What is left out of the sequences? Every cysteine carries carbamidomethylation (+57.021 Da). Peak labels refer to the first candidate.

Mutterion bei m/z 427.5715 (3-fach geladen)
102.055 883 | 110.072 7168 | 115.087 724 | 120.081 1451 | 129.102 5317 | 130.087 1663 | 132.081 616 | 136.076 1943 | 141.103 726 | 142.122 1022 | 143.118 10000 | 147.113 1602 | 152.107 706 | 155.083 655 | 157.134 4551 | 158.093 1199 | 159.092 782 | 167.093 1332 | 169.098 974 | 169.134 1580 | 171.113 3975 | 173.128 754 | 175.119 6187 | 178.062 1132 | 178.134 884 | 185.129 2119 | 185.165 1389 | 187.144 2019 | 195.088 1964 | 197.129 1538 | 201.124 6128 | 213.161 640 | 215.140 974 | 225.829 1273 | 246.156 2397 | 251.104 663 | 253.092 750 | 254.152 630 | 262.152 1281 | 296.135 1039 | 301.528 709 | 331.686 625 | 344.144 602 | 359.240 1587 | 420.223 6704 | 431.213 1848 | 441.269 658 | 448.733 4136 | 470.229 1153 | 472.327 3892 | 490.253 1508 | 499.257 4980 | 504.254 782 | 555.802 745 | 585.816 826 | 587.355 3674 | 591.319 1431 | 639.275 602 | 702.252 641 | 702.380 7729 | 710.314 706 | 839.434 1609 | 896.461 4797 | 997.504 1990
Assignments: y_1 +R at 175.12, y_2 +A at 246.16, y_3 +L at 359.24, y_4 +I at 472.33, y_5 +D at 587.36, y_6 +D at 702.38, y_7 +H at 839.43, y_7²⁺ at 420.22, y_8 +G at 896.46, y_8²⁺ at 448.73, y_9 +T at 997.50, y_9²⁺ at 499.26, y_10²⁺ +L at 555.80, y_11²⁺ +A at 591.32, b_2 +VA at 171.11, y_1-NH3 at 158.09, y_9-H2O²⁺ at 490.25, a_2 at 143.12, AL-CO internal at 157.13, GH-CO internal at 167.09, AL internal at 185.13, LT-CO internal at 187.14, GH internal at 195.09, LT-H2O internal at 197.13, LT internal at 215.14, HD internal at 253.09, TGH internal at 296.14, DDI internal at 344.14, immonium H at 110.07
Best hit: VALTGHDDILAR - 99%
Theoretical neutral mass: 1279.6884 Da | Mass error: +3.3 ppm | Backbone bonds with an ion: 11 of 11 | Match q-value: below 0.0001 | Neutral mass: 1279.693 Da | Residues whose order the peaks leave open: none

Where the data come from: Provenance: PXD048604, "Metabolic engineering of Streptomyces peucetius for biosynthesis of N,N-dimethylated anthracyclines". Sample origin: Streptomyces peucetius subsp. caesius. The proteins had been digested by trypsin. Spectra were acquired by HCD fragmentation; the instrument was Q Exactive HF.